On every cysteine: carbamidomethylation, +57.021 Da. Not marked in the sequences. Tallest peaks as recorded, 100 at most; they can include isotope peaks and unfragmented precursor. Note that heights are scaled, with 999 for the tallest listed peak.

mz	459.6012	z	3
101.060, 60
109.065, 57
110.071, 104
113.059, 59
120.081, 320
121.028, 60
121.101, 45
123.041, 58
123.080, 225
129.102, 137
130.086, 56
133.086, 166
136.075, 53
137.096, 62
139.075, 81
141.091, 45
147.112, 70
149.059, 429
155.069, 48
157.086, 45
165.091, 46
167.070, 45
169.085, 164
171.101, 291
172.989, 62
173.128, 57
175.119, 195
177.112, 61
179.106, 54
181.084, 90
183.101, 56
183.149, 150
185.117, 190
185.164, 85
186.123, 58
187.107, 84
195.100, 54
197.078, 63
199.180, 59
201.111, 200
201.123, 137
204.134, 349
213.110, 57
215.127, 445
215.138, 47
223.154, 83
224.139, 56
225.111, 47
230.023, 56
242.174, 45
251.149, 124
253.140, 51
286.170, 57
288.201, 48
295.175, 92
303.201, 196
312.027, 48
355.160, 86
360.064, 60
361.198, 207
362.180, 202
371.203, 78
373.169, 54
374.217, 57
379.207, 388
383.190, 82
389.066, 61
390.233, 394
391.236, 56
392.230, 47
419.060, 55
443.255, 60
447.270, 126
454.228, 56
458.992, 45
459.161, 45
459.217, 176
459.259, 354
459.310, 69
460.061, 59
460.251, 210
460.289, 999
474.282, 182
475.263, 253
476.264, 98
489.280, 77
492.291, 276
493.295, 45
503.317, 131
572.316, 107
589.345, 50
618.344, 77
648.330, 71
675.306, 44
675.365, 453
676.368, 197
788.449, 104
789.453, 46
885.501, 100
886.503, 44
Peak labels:
147.112	y1
204.134	y2
303.201	y3
390.233	y4
503.317	y5
618.344	y6
675.365	y7
788.449	y8
885.501	y9
443.255	y9^2
379.207	b3
492.291	b4
589.345	b5
295.175	b5^2
129.102	y1-H2O
130.086	y1-NH3
186.123	y2-H2O
187.107	y2-NH3
224.139	b2-H2O
361.198	b3-H2O
362.180	b3-NH3
474.282	b4-H2O
475.263	b4-NH3
572.316	b5-NH3
286.170	b5-H2O^2
373.169	int(GDIS)
383.190	int(PLGD)
110.071	imm. H
391.236	y4 M+1
476.264	b4-NH3 M+1
493.295	b4 M+1
676.368	y7 M+1
789.453	y8 M+1
886.503	y9 M+1
ID: QLHIPLGDISVGK
Reliability: 99%
PTMs: none
Mass error: -0.4 ppm
Measured neutral mass: 1375.782 Da

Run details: The enzyme used for digestion was trypsin. Measurements were performed with Q Exactive HF as the instrument.